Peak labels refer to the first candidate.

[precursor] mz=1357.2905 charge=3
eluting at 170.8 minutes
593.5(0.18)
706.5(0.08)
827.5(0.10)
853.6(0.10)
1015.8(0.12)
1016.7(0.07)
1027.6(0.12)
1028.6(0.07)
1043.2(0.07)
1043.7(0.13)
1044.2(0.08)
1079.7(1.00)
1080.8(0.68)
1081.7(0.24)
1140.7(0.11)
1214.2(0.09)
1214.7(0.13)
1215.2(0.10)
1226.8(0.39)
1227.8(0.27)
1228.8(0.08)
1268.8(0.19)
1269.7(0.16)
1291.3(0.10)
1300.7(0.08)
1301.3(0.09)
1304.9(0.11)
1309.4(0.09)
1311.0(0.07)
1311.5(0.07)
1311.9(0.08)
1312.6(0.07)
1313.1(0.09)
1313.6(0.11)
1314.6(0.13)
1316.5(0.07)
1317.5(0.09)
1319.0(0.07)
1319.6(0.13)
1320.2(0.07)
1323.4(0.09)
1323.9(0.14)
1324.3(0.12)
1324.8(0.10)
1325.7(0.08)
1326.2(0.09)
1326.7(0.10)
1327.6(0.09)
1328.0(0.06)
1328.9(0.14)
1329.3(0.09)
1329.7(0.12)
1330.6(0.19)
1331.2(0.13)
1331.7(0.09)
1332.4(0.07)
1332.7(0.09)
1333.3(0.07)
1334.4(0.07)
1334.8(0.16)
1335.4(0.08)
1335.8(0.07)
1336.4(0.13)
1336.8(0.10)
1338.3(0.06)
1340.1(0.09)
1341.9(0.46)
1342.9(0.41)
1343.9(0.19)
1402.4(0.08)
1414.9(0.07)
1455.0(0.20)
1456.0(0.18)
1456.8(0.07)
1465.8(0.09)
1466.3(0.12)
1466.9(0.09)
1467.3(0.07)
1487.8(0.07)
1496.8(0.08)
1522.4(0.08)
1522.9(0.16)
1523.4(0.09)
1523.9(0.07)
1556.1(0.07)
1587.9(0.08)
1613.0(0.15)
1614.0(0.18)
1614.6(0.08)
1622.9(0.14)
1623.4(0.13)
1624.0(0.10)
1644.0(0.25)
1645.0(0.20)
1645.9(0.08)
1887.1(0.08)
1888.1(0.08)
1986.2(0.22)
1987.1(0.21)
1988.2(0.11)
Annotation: y(5)+ at 593.5, y(6)+ at 706.5, b(8)+ at 827.5, y(7)+ at 853.6, b(10)+ at 1027.6, b(10)+ 13C at 1028.6, y(19)++ at 1043.2, y(9)+ at 1079.7, y(9)+ 13C at 1080.8, b(11)+ at 1140.7, y(22)++ at 1214.2, y(10)+ at 1226.8, y(10)+ 13C at 1227.8, b(12)+ at 1268.8, b(12)+ 13C at 1269.7, y(11)-H2O+ at 1323.9, y(11)+ at 1341.9, y(11)+ 13C at 1342.9, y(12)+ at 1455.0, y(12)+ 13C at 1456.0, y(26)++ at 1465.8, y(27)++ at 1522.4, y(13)+ at 1556.1, y(14)+ at 1613.0, b(15)+ at 1644.0, b(15)+ 13C at 1645.0, b(17)+ at 1887.1, b(17)+ 13C at 1888.1, b(18)+ at 1986.2, b(18)+ 13C at 1987.1
Best candidate: SLGQNPTEAELQDM[Oxidation]INEVDADGNGTIDFPEFLSLM[Oxidation]AR (90%)
PTMs: oxidation on M14 and oxidation on M35; Calculated monoisotopic mass: 4068.8569 Da; Error: -1.8 ppm; Measured neutral mass: 4068.850 Da; Residues the ladder does not order: S1-E8, A9-E10, D13-I15, N16-E17, D19-N23, P29-E30, S33-R37

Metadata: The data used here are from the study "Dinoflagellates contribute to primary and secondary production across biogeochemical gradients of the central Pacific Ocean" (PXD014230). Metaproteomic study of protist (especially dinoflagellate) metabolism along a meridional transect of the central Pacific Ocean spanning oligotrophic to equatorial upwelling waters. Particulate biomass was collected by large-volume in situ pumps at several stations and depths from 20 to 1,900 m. The sample: organism: marine plankton community; material: particulate biomass on filter; setting: 300 m depth; station: 5. Proteins were proteolysed with trypsin. Mass spectrometer used: Orbitrap Fusion. Fragments were measured at unit resolution, so match them within 0.5 m/z.